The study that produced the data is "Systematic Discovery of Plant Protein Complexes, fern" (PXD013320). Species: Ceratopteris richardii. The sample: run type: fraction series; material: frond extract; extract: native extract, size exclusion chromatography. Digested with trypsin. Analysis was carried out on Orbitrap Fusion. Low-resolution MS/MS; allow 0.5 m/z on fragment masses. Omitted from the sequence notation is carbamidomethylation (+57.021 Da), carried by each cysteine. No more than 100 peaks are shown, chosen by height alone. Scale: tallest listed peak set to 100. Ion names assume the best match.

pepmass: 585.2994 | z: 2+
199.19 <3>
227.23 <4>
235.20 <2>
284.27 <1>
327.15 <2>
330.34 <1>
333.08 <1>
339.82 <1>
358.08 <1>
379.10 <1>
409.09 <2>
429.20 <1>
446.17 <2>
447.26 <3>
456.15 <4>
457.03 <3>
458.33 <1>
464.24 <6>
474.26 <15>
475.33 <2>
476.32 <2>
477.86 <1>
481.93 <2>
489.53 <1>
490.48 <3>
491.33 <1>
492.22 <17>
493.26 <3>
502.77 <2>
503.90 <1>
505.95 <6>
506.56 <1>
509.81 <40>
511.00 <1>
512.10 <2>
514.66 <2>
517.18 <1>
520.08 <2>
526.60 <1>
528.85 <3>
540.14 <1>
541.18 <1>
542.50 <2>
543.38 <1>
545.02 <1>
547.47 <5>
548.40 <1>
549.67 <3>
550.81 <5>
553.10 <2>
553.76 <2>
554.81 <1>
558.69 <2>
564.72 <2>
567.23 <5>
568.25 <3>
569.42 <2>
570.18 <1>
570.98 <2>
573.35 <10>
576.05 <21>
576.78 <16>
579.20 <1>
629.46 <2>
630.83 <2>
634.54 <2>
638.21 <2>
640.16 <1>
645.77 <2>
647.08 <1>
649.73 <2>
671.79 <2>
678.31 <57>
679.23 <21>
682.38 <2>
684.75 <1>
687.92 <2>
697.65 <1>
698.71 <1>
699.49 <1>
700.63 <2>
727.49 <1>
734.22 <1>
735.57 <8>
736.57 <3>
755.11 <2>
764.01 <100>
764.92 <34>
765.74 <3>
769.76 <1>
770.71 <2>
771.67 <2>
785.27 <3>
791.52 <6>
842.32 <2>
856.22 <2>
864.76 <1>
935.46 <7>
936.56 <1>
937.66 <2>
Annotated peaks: 464.24: a(5) | 474.26: b(5)-H2O | 475.33: b(5)-H2O 13C | 492.22: b(5) | 576.05: precursor-H2O^2+ | 678.31: y(6) | 679.23: y(6) 13C | 791.52: y(7) | 935.46: y(9) | 936.56: y(9) 13C
Match: FSGSIPATYAR
Estimated confidence: likely, 80%
Neutral mass: 1168.584 Da